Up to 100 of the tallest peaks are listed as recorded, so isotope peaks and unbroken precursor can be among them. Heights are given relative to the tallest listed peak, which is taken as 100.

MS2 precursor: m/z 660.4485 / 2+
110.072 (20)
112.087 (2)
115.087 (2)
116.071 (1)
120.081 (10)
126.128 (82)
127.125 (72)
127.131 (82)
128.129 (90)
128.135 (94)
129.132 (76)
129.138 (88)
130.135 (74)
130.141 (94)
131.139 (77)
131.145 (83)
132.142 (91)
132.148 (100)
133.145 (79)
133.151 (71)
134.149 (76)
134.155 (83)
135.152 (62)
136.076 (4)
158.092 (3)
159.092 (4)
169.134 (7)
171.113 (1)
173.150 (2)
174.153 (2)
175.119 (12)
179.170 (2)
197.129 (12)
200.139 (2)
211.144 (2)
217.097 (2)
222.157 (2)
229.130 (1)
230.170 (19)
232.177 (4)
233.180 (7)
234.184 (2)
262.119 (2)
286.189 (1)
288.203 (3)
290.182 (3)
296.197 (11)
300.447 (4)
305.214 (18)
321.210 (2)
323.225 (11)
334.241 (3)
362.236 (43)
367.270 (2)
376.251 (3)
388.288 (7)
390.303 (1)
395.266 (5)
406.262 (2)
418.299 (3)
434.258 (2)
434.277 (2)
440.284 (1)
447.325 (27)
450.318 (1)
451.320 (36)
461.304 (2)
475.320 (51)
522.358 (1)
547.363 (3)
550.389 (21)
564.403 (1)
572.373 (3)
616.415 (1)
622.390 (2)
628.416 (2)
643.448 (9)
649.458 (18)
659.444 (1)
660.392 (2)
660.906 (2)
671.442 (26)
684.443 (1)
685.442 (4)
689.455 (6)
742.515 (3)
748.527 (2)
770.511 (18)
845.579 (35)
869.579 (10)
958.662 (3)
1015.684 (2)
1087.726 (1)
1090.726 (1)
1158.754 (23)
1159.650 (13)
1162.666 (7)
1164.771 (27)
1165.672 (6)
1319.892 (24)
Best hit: (+304.21)-GLPVVVK(+304.21)
Chance of being right: 99%
Modifications: a TMTpro tag on the N-terminus and a TMTpro tag on K7; Error: -0.7 ppm; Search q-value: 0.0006; Source protein: Catenin beta-1 (CTNNB1, P35222); Location: 490-496; Protein's organism: Homo sapiens; Precursor neutral mass: 1318.882 Da; Cleavage: one end was not made by the enzyme; Order not shown by the fragments: none
Labelled peaks: 126.13: reporter | 127.13: reporter | 127.13: reporter | 128.13: reporter | 128.14: reporter | 129.13: reporter | 129.14: reporter | 130.14: reporter | 130.14: reporter | 131.14: reporter | 131.15: reporter | 132.14: reporter | 132.15: reporter | 133.15: reporter | 133.15: reporter | 134.15: reporter | 134.16: reporter | 135.15: reporter | 169.13: int PV-CO | 197.13: int PV | 211.14: int LP | 296.20: int PVV | 305.21: cleaved tag | 334.24: a1 | 362.24: b1 | 395.27: int PVVV | 447.33: a2 | 451.32: y1 | 475.32: b2 | 550.39: y2 | 572.37: b3 | 643.45: a4 | 649.46: y3 | 671.44: b4 | 742.52: a5 | 748.53: y4 | 770.51: b5 | 845.58: y5 | 869.58: b6 | 958.66: y6 | 1319.89: parent

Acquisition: Sample organism: Homo sapiens. Digestion: trypsin. MS/MS acquired on Q Exactive HF-X. Peaks come from MaxQuant's processed lists, in which most multiply charged fragments are given as 1+.